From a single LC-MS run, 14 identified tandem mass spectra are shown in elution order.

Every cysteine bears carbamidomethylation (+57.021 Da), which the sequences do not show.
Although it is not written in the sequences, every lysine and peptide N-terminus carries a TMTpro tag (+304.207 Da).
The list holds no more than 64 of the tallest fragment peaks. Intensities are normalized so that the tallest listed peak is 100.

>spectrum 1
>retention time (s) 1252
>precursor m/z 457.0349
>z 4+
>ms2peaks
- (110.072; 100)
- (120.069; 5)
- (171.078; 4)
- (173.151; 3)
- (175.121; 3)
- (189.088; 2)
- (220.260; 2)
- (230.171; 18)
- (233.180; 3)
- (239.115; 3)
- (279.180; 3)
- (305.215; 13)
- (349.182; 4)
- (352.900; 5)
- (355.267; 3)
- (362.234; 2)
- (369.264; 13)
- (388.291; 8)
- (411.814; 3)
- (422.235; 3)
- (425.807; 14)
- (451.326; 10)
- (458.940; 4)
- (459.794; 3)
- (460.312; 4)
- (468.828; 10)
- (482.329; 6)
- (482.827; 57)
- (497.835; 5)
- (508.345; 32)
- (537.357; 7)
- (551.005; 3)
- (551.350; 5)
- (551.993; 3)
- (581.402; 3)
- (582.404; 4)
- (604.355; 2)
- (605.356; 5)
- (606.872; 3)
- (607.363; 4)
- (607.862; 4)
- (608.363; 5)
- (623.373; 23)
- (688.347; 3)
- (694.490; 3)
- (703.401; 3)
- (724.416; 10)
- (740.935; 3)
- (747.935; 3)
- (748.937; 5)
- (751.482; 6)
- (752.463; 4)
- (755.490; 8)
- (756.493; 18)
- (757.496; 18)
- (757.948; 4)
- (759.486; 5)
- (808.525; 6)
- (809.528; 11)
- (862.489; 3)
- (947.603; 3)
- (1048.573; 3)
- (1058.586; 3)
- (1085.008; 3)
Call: KLNHTDGK
Confidence: firm, 99%
Organism: Mus musculus
Identified fragments: 110.07 is imm. H; 239.12 is internal-HT; 305.22 is tag ion; 369.26 is b1^2; 422.24 is y5-18^2; 425.81 is b2^2; 451.33 is y1; 458.94 is b7^3; 482.83 is b3^2; 508.35 is y2; 551.35 is b4^2; 605.36 is y3-18; 623.37 is y3; 724.42 is y4

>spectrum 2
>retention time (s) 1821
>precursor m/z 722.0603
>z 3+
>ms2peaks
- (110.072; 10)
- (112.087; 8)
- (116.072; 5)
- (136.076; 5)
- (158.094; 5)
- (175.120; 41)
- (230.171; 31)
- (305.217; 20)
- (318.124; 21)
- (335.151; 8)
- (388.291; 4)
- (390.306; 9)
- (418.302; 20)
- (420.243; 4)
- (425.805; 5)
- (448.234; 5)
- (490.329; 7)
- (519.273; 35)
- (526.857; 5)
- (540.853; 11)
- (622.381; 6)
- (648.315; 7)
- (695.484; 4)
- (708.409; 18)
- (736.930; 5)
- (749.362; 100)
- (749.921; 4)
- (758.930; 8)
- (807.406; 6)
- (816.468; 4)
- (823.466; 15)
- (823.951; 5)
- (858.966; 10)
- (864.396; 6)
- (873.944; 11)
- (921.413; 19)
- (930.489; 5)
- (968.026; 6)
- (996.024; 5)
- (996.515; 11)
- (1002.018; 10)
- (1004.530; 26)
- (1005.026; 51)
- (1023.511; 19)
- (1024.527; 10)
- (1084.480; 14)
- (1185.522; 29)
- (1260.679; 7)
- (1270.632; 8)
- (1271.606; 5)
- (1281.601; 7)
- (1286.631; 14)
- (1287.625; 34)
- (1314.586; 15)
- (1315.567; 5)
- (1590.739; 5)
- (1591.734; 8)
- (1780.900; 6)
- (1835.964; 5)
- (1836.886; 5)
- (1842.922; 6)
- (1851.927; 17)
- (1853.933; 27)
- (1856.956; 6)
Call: IKETYGDTEAICR
Confidence: firm, 99%
Organism: Mus musculus
Identified fragments: 112.09 is imm. R-17; 136.08 is imm. Y; 158.09 is y1-17; 175.12 is y1; 305.22 is tag ion; 318.12 is y2-17; 335.15 is y2; 390.31 is a1; 418.30 is b1; 425.81 is b2^2; 448.23 is y3; 490.33 is b3^2; 519.27 is y4; 540.85 is b4^2; 622.38 is b5^2; 648.32 is y5; 708.41 is b7^2; 749.36 is y6; 749.92 is b8-18^2; 758.93 is b8^2; 823.47 is b9^2; 858.97 is b10^2; 864.40 is y7; 873.94 is y12^2; 921.41 is y8; 1084.48 is y9; 1185.52 is y10; 1314.59 is y11

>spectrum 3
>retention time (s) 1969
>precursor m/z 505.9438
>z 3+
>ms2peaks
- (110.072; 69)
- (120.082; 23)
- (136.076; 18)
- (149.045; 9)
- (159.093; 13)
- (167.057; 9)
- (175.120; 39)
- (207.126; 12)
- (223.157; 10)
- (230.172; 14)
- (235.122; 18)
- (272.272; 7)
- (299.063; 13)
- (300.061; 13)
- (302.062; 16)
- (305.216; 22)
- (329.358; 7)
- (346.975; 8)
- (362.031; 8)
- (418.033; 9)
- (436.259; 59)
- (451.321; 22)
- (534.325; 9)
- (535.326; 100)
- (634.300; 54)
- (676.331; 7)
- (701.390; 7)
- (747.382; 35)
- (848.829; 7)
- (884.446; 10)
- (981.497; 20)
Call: MVPHIGECLR
Confidence: firm, 99%
Organism: Mus musculus
Identified fragments: 110.07 is imm. H; 175.12 is y1; 207.13 is internal-PH-28; 235.12 is internal-PH; 305.22 is tag ion; 436.26 is b1; 535.33 is b2; 634.30 is y5; 747.38 is y6; 884.45 is y7; 981.50 is y8

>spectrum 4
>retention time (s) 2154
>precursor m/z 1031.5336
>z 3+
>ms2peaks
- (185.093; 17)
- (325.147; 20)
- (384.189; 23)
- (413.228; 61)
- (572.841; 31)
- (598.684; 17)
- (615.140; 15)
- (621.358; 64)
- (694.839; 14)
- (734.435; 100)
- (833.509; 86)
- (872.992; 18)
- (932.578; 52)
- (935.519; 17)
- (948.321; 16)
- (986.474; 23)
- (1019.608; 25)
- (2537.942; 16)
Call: GASTLVVSPSAQLSGSSLCGSNVTDHTR
Confidence: good, 90%
Organism: Mus musculus
Identified fragments: 185.09 is internal-SP; 384.19 is internal-PSAQ; 413.23 is y3; 621.36 is b4; 734.44 is b5; 833.51 is b6; 932.58 is b7; 986.47 is y9; 1019.61 is b8

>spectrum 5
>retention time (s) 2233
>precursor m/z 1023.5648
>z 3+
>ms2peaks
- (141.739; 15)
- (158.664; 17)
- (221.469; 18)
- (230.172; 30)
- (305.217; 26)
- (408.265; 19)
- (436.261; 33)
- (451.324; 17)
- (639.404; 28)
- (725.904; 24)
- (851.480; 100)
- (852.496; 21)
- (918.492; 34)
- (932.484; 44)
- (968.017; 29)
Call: MPSKPGEDFEHAALVPDTSK
Confidence: good, 90%
Organism: Mus musculus
Identified fragments: 305.22 is tag ion; 408.27 is a1; 436.26 is b1; 451.32 is y1; 639.40 is y3; 725.90 is b8^2; 851.48 is y5; 932.48 is b11^2; 968.02 is b12^2

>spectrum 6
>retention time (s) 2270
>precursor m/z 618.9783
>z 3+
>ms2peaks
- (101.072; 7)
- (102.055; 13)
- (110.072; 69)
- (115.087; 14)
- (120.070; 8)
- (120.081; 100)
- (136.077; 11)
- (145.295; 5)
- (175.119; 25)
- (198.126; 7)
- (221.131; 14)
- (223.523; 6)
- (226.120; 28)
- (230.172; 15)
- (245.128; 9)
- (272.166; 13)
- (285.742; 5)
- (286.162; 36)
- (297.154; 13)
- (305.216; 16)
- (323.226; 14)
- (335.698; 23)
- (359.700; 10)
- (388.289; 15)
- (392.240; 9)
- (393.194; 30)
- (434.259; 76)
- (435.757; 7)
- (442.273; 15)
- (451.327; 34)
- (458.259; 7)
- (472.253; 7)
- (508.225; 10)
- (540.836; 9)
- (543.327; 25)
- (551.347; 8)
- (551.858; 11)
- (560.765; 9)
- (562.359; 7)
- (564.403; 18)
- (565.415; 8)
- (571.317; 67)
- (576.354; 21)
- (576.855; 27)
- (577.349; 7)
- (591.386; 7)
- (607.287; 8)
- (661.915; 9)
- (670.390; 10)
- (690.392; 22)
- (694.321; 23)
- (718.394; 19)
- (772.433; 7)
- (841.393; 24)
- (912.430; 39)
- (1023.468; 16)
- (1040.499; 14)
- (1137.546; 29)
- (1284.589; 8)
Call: EHFPQAFSVDMSR
Confidence: firm, 99%
Organism: Mus musculus
Identified fragments: 101.07 is imm. Q; 102.06 is imm. E; 110.07 is imm. H; 120.08 is imm. F; 175.12 is y1; 198.13 is internal-PQ-28; 226.12 is internal-PQ; 245.13 is y2-17; 286.16 is b2^2; 305.22 is tag ion; 359.70 is b3^2; 393.19 is y3; 434.26 is b1; 472.25 is b5^2; 508.23 is y4; 543.33 is a2; 560.77 is y10-17^2; 571.32 is b2; 607.29 is y5; 690.39 is a3; 694.32 is y6; 718.39 is b3; 841.39 is y7; 912.43 is y8; 1023.47 is y9-17; 1040.50 is y9; 1137.55 is y10; 1284.59 is y11

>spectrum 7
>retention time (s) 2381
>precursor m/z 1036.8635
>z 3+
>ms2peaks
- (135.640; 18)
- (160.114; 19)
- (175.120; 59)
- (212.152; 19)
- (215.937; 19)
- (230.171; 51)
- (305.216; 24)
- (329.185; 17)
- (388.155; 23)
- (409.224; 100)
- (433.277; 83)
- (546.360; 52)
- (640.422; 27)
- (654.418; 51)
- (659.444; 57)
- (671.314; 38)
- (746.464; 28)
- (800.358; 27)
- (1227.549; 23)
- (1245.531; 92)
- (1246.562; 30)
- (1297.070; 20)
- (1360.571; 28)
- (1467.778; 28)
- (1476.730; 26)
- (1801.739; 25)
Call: QLISEKPSQEDGSTAEEFDSFR
Confidence: firm, 99%
Organism: Mus musculus
Identified fragments: 175.12 is y1; 305.22 is tag ion; 409.22 is y3; 433.28 is b1; 546.36 is b2; 654.42 is b6^2; 659.44 is b3; 671.31 is y5; 746.46 is b4; 800.36 is y6; 1227.55 is y11-18; 1245.53 is y11; 1360.57 is y12; 1801.74 is y16

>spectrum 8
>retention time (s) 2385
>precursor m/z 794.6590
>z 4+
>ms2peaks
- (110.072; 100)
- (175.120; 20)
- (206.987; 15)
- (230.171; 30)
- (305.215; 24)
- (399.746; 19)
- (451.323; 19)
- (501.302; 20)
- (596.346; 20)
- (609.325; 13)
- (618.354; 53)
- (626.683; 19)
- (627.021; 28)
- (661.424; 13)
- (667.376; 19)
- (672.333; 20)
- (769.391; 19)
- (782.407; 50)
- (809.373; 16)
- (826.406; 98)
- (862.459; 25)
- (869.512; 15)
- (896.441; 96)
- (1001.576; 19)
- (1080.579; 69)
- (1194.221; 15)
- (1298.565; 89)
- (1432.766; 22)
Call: FGSADNIAHLKDPMEDGPPEEAAR
Confidence: good, 90%
Organism: Mus musculus
Identified fragments: 110.07 is imm. H; 175.12 is y1; 305.22 is tag ion; 596.35 is b3; 609.33 is b9^2; 626.68 is b12^3; 627.02 is b12^3 13C; 661.42 is internal-LKD; 667.38 is b4; 672.33 is y6; 769.39 is y7; 782.41 is b5; 809.37 is y8-17; 826.41 is y8; 896.44 is b6; 1080.58 is b8; 1298.57 is y12

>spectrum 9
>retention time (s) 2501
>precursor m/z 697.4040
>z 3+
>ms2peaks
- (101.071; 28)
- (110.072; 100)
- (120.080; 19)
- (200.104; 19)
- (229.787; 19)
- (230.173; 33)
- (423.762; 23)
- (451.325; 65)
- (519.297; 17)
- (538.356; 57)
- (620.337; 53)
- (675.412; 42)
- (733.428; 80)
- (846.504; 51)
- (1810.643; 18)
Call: WELIQAQELHSK
Confidence: firm, 99%
Organism: Mus musculus
Identified fragments: 101.07 is imm. Q; 110.07 is imm. H; 200.10 is internal-QA; 451.33 is y1; 538.36 is y2; 620.34 is b2; 675.41 is y3; 733.43 is b3; 846.50 is b4

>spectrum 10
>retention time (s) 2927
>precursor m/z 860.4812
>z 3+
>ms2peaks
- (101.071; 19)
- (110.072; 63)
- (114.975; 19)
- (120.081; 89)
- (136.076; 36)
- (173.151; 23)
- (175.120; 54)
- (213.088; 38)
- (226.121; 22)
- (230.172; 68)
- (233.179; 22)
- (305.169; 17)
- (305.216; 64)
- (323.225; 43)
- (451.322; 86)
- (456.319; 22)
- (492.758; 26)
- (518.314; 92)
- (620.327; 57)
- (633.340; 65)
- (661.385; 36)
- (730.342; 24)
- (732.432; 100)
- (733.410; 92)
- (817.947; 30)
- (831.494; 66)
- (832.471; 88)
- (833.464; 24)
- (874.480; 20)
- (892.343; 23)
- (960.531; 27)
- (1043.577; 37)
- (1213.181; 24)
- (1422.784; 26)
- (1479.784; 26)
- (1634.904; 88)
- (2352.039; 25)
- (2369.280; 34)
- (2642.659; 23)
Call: EGELVLPDLEKDDMIVR
Confidence: firm, 99%
Organism: Mus musculus
Identified fragments: 175.12 is y1; 305.22 is tag ion; 518.31 is y4; 620.33 is b3; 633.34 is y5; 730.34 is y6-18; 733.41 is b4; 817.95 is y11^2; 832.47 is b5; 874.48 is y12^2; 1422.78 is y9; 1634.90 is y11

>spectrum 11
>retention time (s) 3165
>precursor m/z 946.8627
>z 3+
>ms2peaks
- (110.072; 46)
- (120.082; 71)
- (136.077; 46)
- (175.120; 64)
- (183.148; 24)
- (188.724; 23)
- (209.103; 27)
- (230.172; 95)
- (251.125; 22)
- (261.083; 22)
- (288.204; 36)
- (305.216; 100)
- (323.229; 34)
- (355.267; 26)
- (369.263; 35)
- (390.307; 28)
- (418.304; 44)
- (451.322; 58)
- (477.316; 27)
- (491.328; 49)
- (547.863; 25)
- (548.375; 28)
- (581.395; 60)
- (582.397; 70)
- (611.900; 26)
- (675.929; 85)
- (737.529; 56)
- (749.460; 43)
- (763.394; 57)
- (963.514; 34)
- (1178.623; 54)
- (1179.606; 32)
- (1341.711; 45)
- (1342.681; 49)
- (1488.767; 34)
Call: KPFLQQFYSQTVSTASELR
Confidence: firm, 99%
Organism: Mus musculus
Identified fragments: 120.08 is imm. F; 136.08 is imm. Y; 175.12 is y1; 288.20 is y2; 305.22 is tag ion; 369.26 is b1^2; 491.33 is b3^2; 547.86 is b4^2; 611.90 is b5^2; 675.93 is b6^2; 737.53 is b1; 749.46 is b7^2; 763.39 is y7; 963.51 is y9; 1178.62 is y11; 1488.77 is y13

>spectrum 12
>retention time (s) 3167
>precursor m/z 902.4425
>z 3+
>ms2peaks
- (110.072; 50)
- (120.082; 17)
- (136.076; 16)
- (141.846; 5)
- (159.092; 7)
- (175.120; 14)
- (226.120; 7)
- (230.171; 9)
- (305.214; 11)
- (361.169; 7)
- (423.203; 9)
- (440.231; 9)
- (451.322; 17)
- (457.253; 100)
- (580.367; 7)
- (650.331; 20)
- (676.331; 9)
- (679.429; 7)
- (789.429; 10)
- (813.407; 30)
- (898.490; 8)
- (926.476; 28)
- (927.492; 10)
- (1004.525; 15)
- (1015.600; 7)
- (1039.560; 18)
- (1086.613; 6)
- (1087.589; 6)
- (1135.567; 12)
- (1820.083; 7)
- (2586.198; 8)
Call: SEEYLLCFSHMGLYVDPQGR
Confidence: good, 90%
Organism: Mus musculus
Identified fragments: 110.07 is imm. H; 120.08 is imm. F; 136.08 is imm. Y; 175.12 is y1; 226.12 is internal-PQ; 305.21 is tag ion; 440.23 is y4-17; 457.25 is y4; 650.33 is b3; 813.41 is b4; 898.49 is a5; 926.48 is b5; 1004.53 is y9; 1039.56 is b6; 1135.57 is y10

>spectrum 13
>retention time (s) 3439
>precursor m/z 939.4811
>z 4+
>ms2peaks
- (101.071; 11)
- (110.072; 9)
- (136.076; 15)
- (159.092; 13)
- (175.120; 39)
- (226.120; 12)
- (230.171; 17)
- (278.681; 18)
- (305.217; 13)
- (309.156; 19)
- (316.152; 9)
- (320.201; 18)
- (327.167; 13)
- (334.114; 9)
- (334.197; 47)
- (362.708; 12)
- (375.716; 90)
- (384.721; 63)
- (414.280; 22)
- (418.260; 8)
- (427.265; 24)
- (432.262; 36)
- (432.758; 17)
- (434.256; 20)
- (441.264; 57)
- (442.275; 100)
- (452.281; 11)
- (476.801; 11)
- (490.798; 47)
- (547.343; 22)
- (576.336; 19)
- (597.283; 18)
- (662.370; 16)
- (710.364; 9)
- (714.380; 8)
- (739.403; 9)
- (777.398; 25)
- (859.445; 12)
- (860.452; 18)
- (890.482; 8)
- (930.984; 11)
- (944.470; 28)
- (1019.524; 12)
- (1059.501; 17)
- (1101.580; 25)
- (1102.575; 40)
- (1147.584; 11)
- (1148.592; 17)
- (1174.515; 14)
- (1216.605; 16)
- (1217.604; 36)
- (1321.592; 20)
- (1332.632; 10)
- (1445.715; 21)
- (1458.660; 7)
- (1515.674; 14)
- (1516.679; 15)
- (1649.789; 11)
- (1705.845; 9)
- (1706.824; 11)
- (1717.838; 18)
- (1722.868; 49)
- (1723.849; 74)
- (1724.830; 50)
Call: HPQTIVLMSDLATTLDAQGHFDDAYIYMQR
Confidence: good, 90%
Organism: Mus musculus
Identified fragments: 101.07 is imm. Q; 110.07 is imm. H; 136.08 is imm. Y; 175.12 is y1; 226.12 is internal-PQ; 305.22 is tag ion; 309.16 is internal-PQT-18; 316.15 is internal-SDL; 327.17 is internal-PQT; 334.20 is b3^2; 375.72 is b4-18^2; 384.72 is b4^2; 414.28 is a1; 432.26 is b5-18^2; 441.26 is b5^2; 442.28 is b1; 490.80 is b6^2; 547.34 is b7^2; 597.28 is y4; 710.36 is y5; 944.47 is y7; 1059.50 is y8; 1174.52 is y9; 1321.59 is y10; 1458.66 is y11; 1515.67 is y12; 1516.68 is y12 13C; 1717.84 is b28-18^2
Probable co-eluting peptide: ELDDLEQWIQER, charge 2, m/z 939.49; its peaks: 662.37 is b3; 777.40 is b4; 859.45 is y6; 890.48 is b5; 1019.52 is b6; 1101.58 is y8; 1147.58 is b7; 1216.61 is y9

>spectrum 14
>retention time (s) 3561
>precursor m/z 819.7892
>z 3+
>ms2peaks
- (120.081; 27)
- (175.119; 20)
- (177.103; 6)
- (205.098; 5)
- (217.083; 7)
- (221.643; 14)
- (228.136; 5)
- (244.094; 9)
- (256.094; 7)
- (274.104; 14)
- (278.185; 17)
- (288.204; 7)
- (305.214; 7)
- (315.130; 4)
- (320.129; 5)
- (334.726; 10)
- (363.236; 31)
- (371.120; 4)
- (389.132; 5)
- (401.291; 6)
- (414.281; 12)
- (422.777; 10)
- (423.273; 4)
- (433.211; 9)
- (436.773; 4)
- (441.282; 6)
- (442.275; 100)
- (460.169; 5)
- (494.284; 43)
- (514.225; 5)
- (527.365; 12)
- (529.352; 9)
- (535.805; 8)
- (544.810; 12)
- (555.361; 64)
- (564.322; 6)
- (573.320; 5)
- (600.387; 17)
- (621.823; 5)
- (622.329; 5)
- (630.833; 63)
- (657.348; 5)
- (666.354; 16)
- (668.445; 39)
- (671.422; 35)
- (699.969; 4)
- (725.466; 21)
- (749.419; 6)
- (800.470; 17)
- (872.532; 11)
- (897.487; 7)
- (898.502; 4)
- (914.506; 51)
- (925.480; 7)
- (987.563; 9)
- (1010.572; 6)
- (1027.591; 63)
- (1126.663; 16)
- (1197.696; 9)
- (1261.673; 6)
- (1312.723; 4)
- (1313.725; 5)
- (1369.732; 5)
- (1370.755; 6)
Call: HILGFDTGDAVLNEAAQILR
Confidence: firm, 99%
Organism: Mus musculus
Identified fragments: 120.08 is imm. F; 175.12 is y1; 177.10 is internal-GF-28; 205.10 is internal-GF; 217.08 is internal-DT; 221.64 is b1^2; 228.14 is internal-LN; 244.09 is internal-NE; 256.09 is internal-DTG-18; 274.10 is internal-DTG; 278.19 is b2^2; 288.20 is y2; 305.21 is tag ion; 315.13 is internal-NEA; 334.73 is b3^2; 363.24 is b4^2; 389.13 is internal-DTGD; 401.29 is y3; 414.28 is a1; 433.21 is internal-LGFD; 436.77 is b5^2; 442.28 is b1; 494.28 is b6^2; 527.37 is a2; 529.35 is y4; 535.81 is b7-18^2; 544.81 is b7^2; 555.36 is b2; 564.32 is b8-18^2; 573.32 is b8^2; 600.39 is y5; 621.82 is b9-18^2; 622.33 is b9-18^2 13C; 630.83 is b9^2; 657.35 is b10-18^2; 666.35 is b10^2; 668.45 is b3; 671.42 is y6; 725.47 is b4; 800.47 is y7; 872.53 is b5; 897.49 is y8-17; 914.51 is y8; 987.56 is b6; 1010.57 is y9-17; 1027.59 is y9; 1126.66 is y10; 1197.70 is y11; 1312.72 is y12; 1313.73 is y12 13C; 1369.73 is y13

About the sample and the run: The sample is from Mus musculus. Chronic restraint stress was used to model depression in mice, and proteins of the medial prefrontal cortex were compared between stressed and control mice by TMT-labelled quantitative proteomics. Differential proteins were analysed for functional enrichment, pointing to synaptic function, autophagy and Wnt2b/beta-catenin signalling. Conditions of this sample: material: medial prefrontal cortex. Digest: trypsin. Instrument: Orbitrap Fusion Lumos.